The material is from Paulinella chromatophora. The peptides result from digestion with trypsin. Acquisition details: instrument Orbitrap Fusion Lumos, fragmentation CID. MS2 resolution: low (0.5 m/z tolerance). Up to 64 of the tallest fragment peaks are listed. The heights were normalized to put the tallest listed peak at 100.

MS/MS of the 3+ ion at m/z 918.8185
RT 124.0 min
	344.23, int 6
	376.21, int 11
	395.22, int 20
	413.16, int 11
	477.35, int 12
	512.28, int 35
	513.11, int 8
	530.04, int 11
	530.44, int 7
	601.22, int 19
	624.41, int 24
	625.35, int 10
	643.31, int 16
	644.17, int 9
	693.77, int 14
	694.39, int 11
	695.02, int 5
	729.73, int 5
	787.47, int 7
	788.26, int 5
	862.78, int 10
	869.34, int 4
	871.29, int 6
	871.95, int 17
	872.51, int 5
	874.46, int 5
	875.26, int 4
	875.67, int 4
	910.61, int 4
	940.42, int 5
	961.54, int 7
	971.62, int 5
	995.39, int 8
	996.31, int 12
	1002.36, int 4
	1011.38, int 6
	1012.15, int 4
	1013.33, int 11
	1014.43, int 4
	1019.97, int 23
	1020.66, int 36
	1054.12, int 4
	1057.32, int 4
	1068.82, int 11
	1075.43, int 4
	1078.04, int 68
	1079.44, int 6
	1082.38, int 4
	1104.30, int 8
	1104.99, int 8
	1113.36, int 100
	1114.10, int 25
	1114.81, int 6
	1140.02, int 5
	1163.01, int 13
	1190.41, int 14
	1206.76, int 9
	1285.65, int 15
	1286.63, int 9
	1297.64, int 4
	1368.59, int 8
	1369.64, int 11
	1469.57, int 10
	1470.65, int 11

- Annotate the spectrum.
  y1 +K(+229.16) at 376.21 | y2 +T at 477.35 | y3 +F at 624.41 | y4 +Y at 787.47 | y5 +S at 874.46 | y6 +S at 961.54 | y7 +N at 1075.43 | y9 +PI at 1285.65 | y9^2 at 643.31 | y10^2 +T at 693.77 | y14^2 at 871.95 | y16^2 +TV at 971.62 | y17^2 +P at 1019.97 | y18^2 +D at 1078.04 | y19^2 +A at 1113.36 | y20^2 +V at 1163.01 | b3 +(+42.01)-TVT at 344.23 | b5 +SV at 530.04 | b6 +A at 601.22 | b10 at 1013.33 | b13 +GNL at 1297.64 | b15 +AT at 1469.57 | b23^2 at 1190.41 | y10-NH3 at 1369.64 | b4-H2O at 413.16 | b5-H2O at 512.28 | b10-H2O at 995.39 | b5-H2O+i at 513.11 | y3+i at 625.35 | b10+i at 1014.43 | y9+i at 1286.63 | b15+i at 1470.65

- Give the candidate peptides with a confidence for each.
  (+42.01)-TVTSVADPTVGNLATPINSSYFTK(+229.16) [confident, 99%]

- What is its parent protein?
  Photosystem I reaction center subunit XI (psaL, B1X4X5), residues 2 to 25.

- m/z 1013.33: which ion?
  m/z 1013.33 = b10; the first 10 residues (TVTSVADPTV), charge 1+.

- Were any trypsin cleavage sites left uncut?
  Missed cleavages: none.

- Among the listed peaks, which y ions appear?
  y1, y2, y3, y4, y5, y6, y7, y9, y10, y14, y16, y17, y18, y19 and y20.